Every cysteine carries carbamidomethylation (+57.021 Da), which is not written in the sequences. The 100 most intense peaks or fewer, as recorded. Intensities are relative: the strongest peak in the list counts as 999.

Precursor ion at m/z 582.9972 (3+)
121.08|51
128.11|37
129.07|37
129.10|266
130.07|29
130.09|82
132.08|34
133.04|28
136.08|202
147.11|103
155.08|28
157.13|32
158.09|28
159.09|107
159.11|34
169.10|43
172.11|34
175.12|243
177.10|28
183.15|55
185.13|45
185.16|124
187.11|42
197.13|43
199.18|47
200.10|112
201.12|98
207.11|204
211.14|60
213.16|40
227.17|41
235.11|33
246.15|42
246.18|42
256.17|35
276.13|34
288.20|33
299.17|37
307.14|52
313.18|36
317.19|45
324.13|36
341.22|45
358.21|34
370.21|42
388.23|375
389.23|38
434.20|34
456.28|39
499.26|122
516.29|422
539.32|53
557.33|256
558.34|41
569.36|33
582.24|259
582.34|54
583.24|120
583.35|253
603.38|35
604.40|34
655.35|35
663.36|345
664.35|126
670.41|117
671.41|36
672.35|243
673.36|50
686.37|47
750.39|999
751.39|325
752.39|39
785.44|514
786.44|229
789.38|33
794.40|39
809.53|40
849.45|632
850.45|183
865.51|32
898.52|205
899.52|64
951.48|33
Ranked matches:
#1 DLKVTDIIVSFQAAAR	0.99
Molecular formula: C78H131N21O24; Mass error: +1.3 ppm; Share of listed intensity explained: 70%; Bond coverage: 12 of 15; Source protein: Myosin-14 (Myh14, Q6URW6); Position in protein: 804-819; Order not shown by the fragments: D1-V4
Fragment annotation: 158.09 y1-NH3+ | 159.11 int(VS-CO) | 169.10 int(VS-H2O) | 172.11 int(QA-CO) | 175.12 y1+ | 185.16 int(IV-CO) | 187.11 int(VS) | 199.18 int(II-CO) | 200.10 int(QA) | 201.12 a2+ | 207.11 int(SF-CO) | 213.16 int(IV) | 227.17 int(II) | 235.11 int(SF) | 246.15 y2+ | 276.13 int(FQ) | 317.19 y3+ | 388.23 y4+ | 389.23 y4+ 13C | 434.20 int(SFQA) | 456.28 b4+ | 499.26 y5-NH3+ | 516.29 y5+ | 539.32 b5-H2O+ | 557.33 b5+ | 558.34 b5+ 13C | 663.36 y6+ | 664.35 y6+ 13C | 672.35 b6+ | 673.36 b6+ 13C | 750.39 y7+ | 751.39 y7+ 13C | 752.39 y7+ 13C2 | 785.44 b7+ | 786.44 b7+ 13C | 849.45 y8+ | 850.45 y8+ 13C | 898.52 b8+ | 899.52 b8+ 13C

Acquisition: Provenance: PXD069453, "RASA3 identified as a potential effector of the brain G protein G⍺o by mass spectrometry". Species: Mus musculus. The sample: material: whole brain lysate immunoprecipitate; treatment: control IgG IP; extract: gel plug in-gel tryptic digest. The peptides result from digestion with trypsin. The instrument used was Q Exactive Plus.